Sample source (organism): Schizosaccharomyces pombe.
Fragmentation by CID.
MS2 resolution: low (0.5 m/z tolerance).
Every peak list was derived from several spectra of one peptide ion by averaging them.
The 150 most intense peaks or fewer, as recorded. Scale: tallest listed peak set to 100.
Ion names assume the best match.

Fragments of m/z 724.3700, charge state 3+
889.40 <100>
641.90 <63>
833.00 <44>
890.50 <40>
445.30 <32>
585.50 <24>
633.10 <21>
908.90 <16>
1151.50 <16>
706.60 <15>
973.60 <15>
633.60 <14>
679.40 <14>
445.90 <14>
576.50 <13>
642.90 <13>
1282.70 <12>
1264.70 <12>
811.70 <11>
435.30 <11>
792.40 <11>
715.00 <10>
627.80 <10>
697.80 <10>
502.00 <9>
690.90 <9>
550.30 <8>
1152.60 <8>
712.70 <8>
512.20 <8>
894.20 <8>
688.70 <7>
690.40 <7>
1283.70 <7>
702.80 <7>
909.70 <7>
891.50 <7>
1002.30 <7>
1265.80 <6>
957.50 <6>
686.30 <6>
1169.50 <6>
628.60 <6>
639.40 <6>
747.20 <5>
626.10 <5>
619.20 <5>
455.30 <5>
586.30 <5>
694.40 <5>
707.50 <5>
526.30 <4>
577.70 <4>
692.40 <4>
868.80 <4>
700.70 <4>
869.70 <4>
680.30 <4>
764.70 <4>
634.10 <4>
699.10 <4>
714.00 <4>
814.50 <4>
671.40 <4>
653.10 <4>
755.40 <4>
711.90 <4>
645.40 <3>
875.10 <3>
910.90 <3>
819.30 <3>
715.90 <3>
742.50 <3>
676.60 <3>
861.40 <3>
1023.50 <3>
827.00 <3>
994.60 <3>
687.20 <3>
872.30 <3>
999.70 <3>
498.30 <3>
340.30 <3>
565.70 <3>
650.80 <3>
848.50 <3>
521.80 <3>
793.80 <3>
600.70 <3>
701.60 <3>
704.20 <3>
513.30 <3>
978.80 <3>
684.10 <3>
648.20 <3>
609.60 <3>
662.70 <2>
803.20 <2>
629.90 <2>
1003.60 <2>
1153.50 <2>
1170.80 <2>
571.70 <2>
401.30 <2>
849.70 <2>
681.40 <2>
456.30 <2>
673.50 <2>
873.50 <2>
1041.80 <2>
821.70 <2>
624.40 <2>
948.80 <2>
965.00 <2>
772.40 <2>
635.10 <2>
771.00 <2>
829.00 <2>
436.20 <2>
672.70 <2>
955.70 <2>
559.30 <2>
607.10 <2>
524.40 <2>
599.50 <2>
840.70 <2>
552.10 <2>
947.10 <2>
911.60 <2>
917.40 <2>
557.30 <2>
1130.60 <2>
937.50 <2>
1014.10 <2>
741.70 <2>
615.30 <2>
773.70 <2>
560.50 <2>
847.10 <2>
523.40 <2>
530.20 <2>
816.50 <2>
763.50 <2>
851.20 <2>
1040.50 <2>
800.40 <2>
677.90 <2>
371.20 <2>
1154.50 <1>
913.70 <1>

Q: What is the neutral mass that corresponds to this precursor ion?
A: Neutral mass = 3 × (m/z − 1.00728) = 2170.088 Da.

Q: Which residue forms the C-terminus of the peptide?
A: R, that is, arginine.

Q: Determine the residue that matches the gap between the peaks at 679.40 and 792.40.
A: The residue matching the gap of 113.00 is leucine or isoleucine (L/I), residue mass 113.08.

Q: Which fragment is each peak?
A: y3+ (435.30), y4+ (550.30), y5+ (679.40), y6+ (792.40), y7+ (889.40), y7++ (445.30), y8++ (502.00), y9+ (1130.60), b9++ (585.50), b10+ (1282.70), b10++ (641.90), b13++ (811.70), b9-H2O+ (1151.50), b9-H2O++ (576.50), b10-H2O+ (1264.70), y3+ M+1 (436.20), y5+ M+1 (680.30), y7+ M+1 (890.50), b9-H2O+ M+1 (1152.60), b10-H2O+ M+1 (1265.80), b10+ M+1 (1283.70)

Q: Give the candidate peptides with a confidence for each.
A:
- EQC[Carbamidomethyl]LIHFLQIPIEDPYR	very high

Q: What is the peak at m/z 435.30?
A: m/z 435.30 is identified as y3+, representing the last 3 residues (PYR), charge 1+.

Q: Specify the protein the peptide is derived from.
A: SWI/SNF and RSC complexes subunit ssr2 (ssr2, O14470), residues 282 to 298.

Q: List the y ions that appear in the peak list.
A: y3, y4, y5, y6, y7, y8 and y9.

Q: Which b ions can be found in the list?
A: b9, b10 and b13.